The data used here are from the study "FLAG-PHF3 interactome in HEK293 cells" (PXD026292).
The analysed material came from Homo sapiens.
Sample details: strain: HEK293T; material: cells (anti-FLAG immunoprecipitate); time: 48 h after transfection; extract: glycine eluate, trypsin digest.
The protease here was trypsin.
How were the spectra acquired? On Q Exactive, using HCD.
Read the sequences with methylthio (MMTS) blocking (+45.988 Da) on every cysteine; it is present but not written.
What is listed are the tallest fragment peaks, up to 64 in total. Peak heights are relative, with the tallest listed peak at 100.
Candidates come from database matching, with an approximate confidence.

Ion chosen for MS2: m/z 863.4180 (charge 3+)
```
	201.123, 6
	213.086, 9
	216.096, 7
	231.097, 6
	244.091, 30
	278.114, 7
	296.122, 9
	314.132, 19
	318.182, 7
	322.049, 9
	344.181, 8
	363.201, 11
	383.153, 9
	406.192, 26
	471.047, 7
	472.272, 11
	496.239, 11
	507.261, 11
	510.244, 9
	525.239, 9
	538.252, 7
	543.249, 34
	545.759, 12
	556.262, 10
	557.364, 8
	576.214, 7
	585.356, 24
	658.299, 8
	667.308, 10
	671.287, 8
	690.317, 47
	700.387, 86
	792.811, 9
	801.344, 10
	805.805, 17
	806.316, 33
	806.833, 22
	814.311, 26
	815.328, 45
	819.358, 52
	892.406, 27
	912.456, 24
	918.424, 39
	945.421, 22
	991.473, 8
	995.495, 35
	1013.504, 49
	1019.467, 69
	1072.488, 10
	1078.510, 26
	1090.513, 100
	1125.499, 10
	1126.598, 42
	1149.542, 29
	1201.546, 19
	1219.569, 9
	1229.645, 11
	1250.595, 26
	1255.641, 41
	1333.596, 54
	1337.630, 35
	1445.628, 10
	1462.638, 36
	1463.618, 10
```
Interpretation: KTEILDPDTLEN(+0.98)QATVEFHSGDK (fair) or KTEILDPDTLENQ(+0.98)ATVEFHSGDK (speculative)
The doubt is over which residue is modified.
Protein's organism: Homo sapiens; Neutral mass: 2587.232 Da
Annotation under the best match:
201.12 → int. TV
213.09 → int. DP
216.10 → int. N(+0.98)Q-CO
231.10 → int. TE
244.09 → int. N(+0.98)Q
296.12 → int. PDT-H2O
314.13 → int. PDT
344.18 → int. TEI
406.19 → y4
472.27 → b4
507.26 → b9++
510.24 → y9++
525.24 → y5-H2O
543.25 → y5
545.76 → y10++
556.26 → int. PDTLE
557.36 → a5
585.36 → b5
658.30 → y12-H2O++
667.31 → y12++
671.29 → int. PDTLEN(+0.98)
690.32 → y6
700.39 → b6
801.34 → y7-H2O
819.36 → y7
912.46 → b8
918.42 → y8
995.50 → b9-H2O
1013.50 → b9
1019.47 → y9
1072.49 → y10-H2O
1090.51 → y10
1126.60 → b10
1201.55 → y11-NH3
1255.64 → b11
1333.60 → y12
1445.63 → y13-NH3
1462.64 → y13